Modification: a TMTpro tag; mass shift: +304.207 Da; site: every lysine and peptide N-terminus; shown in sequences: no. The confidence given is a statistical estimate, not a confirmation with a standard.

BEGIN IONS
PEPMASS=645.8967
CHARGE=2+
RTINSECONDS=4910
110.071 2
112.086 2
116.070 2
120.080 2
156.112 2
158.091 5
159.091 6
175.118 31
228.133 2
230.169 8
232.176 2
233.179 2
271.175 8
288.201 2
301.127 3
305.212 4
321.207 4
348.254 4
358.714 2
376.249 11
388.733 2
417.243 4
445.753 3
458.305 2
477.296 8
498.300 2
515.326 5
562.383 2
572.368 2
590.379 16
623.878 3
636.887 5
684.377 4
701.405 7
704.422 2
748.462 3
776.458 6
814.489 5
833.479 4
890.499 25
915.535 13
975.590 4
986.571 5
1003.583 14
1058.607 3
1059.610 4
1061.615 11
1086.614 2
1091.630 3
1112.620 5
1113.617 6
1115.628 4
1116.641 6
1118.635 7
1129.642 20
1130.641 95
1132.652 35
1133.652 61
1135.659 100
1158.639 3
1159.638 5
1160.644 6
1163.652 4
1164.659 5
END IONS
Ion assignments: 175.118 (y(1)+ +R), 288.201 (y(2)+ +L), 458.305 (y(4)+ +GL), 515.326 (y(5)+ +G), 701.405 (y(6)+ +W), 814.489 (y(7)+ +L), 915.535 (y(8)+ +T), 376.249 (b(1)+ +A), 477.296 (b(2)+ +T), 590.379 (b(3)+ +L), 776.458 (b(4)+ +W), 833.479 (b(5)+ +G), 890.499 (b(6)+ +G), 1003.583 (b(7)+ +L), 158.091 (y(1)-NH3+), 271.175 (y(2)-NH3+), 498.300 (y(5)-NH3+), 684.377 (y(6)-NH3+), 572.368 (b(3)-H2O+), 348.254 (a(1)+), 562.383 (a(3)+), 748.462 (a(4)+), 975.590 (a(7)+), 636.887 (parent-H2O++), 228.133 (internal GGL), 301.127 (internal WGG), 112.086 (imm. R-NH3), 159.091 (imm. W), 305.212 (intact tag)
Candidates: {"ATLWGGLLR": "confident, 99%"}
Elemental formula: C54[13C]7H100N14[15N]2O14; Theoretical neutral mass: 1289.7780 Da; Explained intensity: 32%; Protein: Transmembrane protein 9B (TMEM9B, Q9NQ34); Protein positions: 2-10

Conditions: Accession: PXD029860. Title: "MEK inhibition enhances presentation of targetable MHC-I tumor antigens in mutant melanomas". Material from Homo sapiens was analysed. The sample: strain: SK-MEL-28; material: melanoma cells. Enzyme used for proteolysis: trypsin. MS/MS on Orbitrap Exploris 480, fragmentation by HCD.